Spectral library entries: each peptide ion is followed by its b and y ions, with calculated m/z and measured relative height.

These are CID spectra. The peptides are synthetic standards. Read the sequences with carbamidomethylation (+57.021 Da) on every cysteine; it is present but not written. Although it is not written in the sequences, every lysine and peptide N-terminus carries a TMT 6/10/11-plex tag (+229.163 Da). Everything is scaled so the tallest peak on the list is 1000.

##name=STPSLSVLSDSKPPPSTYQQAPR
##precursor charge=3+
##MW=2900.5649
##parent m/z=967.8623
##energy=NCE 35
317.202  50 = b1 / 343.209  60 = y3 / 418.250  70 = b2
471.267  30 = y4 / 475.738  20 = y8²⁺ / 524.265  50 = y9²⁺
572.791  150 = y10²⁺ / 599.326  40 = y5 / 602.335  40 = b4
621.317  170 = y11²⁺ / 715.419  60 = b5 / 762.389  50 = y6
799.946  120 = y12²⁺ / 802.451  140 = b6 / 830.980  1000 = b12²⁺
843.462  850 = y13²⁺ / 863.437  60 = y7 / 879.506  110 = b13²⁺
900.976  60 = y14²⁺ / 901.519  110 = b7 / 928.032  80 = b14²⁺
944.492  120 = y15²⁺ / 950.469  180 = y8 / 976.559  20 = b15²⁺
1001.034  70 = y16²⁺ / 1014.603  50 = b8 / 1020.075  20 = b16²⁺
1047.522  80 = y9 / 1050.568  10 = y17²⁺ / 1070.599  20 = b17²⁺
1094.084  60 = y18²⁺ / 1101.635  30 = b9 / 1144.575  150 = y10
1150.626  30 = y19²⁺ / 1152.130  20 = b18²⁺ / 1194.142  10 = y20²⁺
1216.662  400 = b10 / 1241.627  890 = y11 / 1242.668  660 = y21²⁺
1280.189  40 = b20²⁺ / 1293.192  80 = y22²⁺ / 1303.694  50 = b11
1315.708  80 = b21²⁺ / 1364.234  60 = b22²⁺ / 1598.885  20 = y12
1660.952  60 = b12 / 1685.917  40 = y13 / 1800.944  10 = y14
1887.976  10 = y15

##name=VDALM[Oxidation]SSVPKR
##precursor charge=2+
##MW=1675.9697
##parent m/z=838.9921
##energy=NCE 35
329.239  115 = b1 / 408.269  34 = y5²⁺ / 444.266  1000 = b2
515.303  218 = b3 / 532.377  34 = y2 / 581.844  34 = y8²⁺
617.363  793 = y9²⁺ / 628.387  310 = b4 / 629.430  942 = y3
674.876  115 = y10²⁺ / 728.498  425 = y4 / 751.936  322 = b10²⁺
775.422  230 = b5 / 815.530  218 = y5 / 862.454  115 = b6
902.562  241 = y6 / 949.486  92 = b7 / 1048.555  391 = b8
1049.598  379 = y7 / 1145.607  34 = b9 / 1162.682  57 = y8
1233.719  471 = y9 / 1348.746  161 = y10 / 1502.865  207 = b10

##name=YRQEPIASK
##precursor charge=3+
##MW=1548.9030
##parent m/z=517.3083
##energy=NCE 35
267.676  10 = y3²⁺ / 275.171  90 = b2²⁺ / 324.218  10 = y4²⁺
339.200  110 = b3²⁺ / 372.744  40 = y5²⁺ / 376.276  90 = y1
393.234  20 = b1 / 403.722  1000 = b4²⁺ / 437.266  10 = y6²⁺
452.248  150 = b5²⁺ / 463.308  260 = y2 / 501.295  100 = y7²⁺
508.790  180 = b6²⁺ / 534.345  390 = y3 / 544.309  100 = b7²⁺
549.335  50 = b2 / 579.346  20 = y8²⁺ / 587.825  40 = b8²⁺
647.429  70 = y4 / 677.393  10 = b3 / 744.482  600 = y5
806.436  40 = b4 / 873.524  20 = y6 / 1016.573  10 = b6
1087.610  10 = b7

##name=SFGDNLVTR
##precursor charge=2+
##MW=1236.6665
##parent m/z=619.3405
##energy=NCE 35
175.119  20 = y1 / 276.167  10 = y2 / 317.202  70 = b1
375.235  20 = y3 / 464.271  50 = b2 / 488.319  20 = y4
521.292  40 = b3 / 602.362  1000 = y5 / 636.319  920 = b4
717.389  20 = y6 / 750.362  180 = b5 / 774.410  80 = y7
863.446  220 = b6 / 921.479  130 = y8 / 962.514  240 = b7
1063.562  120 = b8

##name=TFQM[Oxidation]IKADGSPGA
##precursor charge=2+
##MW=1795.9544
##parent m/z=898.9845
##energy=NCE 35
331.161  33 = y4 / 478.286  49 = b2 / 574.247  16 = y7
606.345  82 = b3 / 612.365  82 = b6²⁺ / 647.883  82 = b7²⁺
705.397  1000 = b8²⁺ / 733.908  115 = b9²⁺ / 753.380  49 = b4
777.424  885 = b10²⁺ / 825.950  49 = b11²⁺ / 854.461  148 = b12²⁺
931.505  98 = y8 / 1044.589  49 = y9 / 1191.624  33 = y10
1223.722  33 = b6 / 1409.786  16 = b8 / 1466.751  33 = y12
1553.840  33 = b10

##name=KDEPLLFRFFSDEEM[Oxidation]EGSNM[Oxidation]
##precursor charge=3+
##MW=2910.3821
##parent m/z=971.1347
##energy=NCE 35
280.096  33 = y2 / 351.731  311 = b2²⁺ / 367.128  33 = y3
416.252  164 = b3²⁺ / 424.150  49 = y4 / 464.779  33 = b4²⁺
521.321  82 = b5²⁺ / 553.192  66 = y5 / 577.863  98 = b6²⁺
587.428  66 = b1 / 651.397  82 = b7²⁺ / 700.228  98 = y6
702.455  492 = b2 / 729.448  344 = b8²⁺ / 802.982  213 = b9²⁺
829.270  164 = y7 / 831.498  164 = b3 / 876.516  902 = b10²⁺
879.343  164 = y14²⁺ / 920.032  262 = b11²⁺ / 928.550  344 = b4
935.885  49 = y15²⁺ / 958.313  49 = y8 / 977.546  737 = b12²⁺
992.427  16 = y16²⁺ / 1040.953  16 = y17²⁺ / 1041.635  311 = b5
1042.067  246 = b13²⁺ / 1073.340  33 = y9 / 1105.474  66 = y18²⁺
1106.588  1000 = b14²⁺ / 1154.719  33 = b6 / 1160.372  82 = y10
1162.988  33 = y19²⁺ / 1180.106  541 = b15²⁺ / 1244.627  787 = b16²⁺
1273.138  311 = b17²⁺ / 1301.787  82 = b7 / 1307.440  328 = y11
1316.654  688 = b18²⁺ / 1373.675  672 = b19²⁺ / 1454.509  16 = y12
1457.888  16 = b8

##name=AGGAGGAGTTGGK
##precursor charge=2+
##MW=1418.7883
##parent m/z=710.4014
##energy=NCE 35
301.207  150 = b1 / 358.229  90 = b2 / 375.221  20 = y6²⁺
376.276  130 = y1 / 415.250  200 = b3 / 433.297  150 = y2
467.761  20 = y9²⁺ / 486.287  300 = b4 / 490.319  300 = y3
543.309  180 = b5 / 560.301  130 = y12²⁺ / 591.366  380 = y4
600.330  300 = b6 / 671.367  580 = b7 / 692.414  1000 = y5
728.389  240 = b8 / 749.435  390 = y6 / 820.473  150 = y7
829.437  150 = b9 / 877.494  200 = y8 / 930.484  130 = b10
934.516  380 = y9 / 987.506  90 = b11 / 1005.553  130 = y10
1044.527  90 = b12 / 1062.574  280 = y11 / 1119.596  340 = y12

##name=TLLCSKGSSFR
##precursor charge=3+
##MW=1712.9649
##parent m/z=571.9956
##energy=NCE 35
175.119  170 = y1 / 248.629  30 = y4²⁺ / 322.187  40 = y2
331.218  210 = b1 / 409.219  70 = y3 / 444.302  330 = b2
455.769  40 = y6²⁺ / 496.251  40 = y4 / 499.285  90 = y7²⁺
553.273  150 = y5 / 557.386  1000 = b3 / 579.300  170 = y8²⁺
581.357  340 = b6²⁺ / 609.868  340 = b7²⁺ / 635.842  390 = y9²⁺
653.384  500 = b8²⁺ / 692.384  590 = y10²⁺ / 696.900  860 = b9²⁺
717.417  90 = b4 / 770.434  920 = b10²⁺ / 804.449  40 = b5
997.563  10 = y7 / 1157.594  30 = y8 / 1270.677  10 = y9
1383.762  20 = y10

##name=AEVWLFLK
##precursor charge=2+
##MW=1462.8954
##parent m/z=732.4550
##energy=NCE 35
301.207  160 = b1 / 375.260  50 = y4²⁺ / 376.276  660 = y1
430.250  850 = b2 / 468.299  10 = y5²⁺ / 489.360  520 = y2
529.318  690 = b3 / 582.355  40 = y7²⁺ / 636.428  1000 = y3
715.398  800 = b4 / 749.512  630 = y4 / 828.482  790 = b5
935.592  910 = y5 / 975.550  510 = b6 / 1034.660  420 = y6
1088.634  320 = b7 / 1163.703  230 = y7

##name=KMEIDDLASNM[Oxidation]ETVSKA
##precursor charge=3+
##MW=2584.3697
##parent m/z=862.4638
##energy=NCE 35
294.218  29 = b1²⁺ / 359.738  29 = b2²⁺ / 424.259  86 = b3²⁺
447.313  143 = y2 / 480.801  57 = b4²⁺ / 534.345  771 = y3
538.315  714 = b5²⁺ / 562.795  29 = y8²⁺ / 587.428  114 = b1
595.828  1000 = b6²⁺ / 633.413  371 = y4 / 652.370  571 = b7²⁺
687.889  943 = b8²⁺ / 698.371  57 = y11²⁺ / 718.469  114 = b2
731.405  371 = b9²⁺ / 734.461  486 = y5 / 755.885  114 = y12²⁺
788.426  571 = b10²⁺ / 813.398  114 = y13²⁺ / 847.511  171 = b3
926.465  428 = b12²⁺ / 934.461  29 = y15²⁺ / 960.595  57 = b4
976.989  171 = b13²⁺ / 999.982  29 = y16²⁺ / 1010.539  143 = y7
1026.523  371 = b14²⁺ / 1070.039  114 = b15²⁺ / 1075.622  86 = b5
1124.582  114 = y8 / 1190.649  171 = b6 / 1211.614  200 = y9
1282.651  86 = y10 / 1303.733  114 = b7 / 1374.770  200 = b8
1395.735  114 = y11 / 1461.802  57 = b9 / 1510.762  86 = y12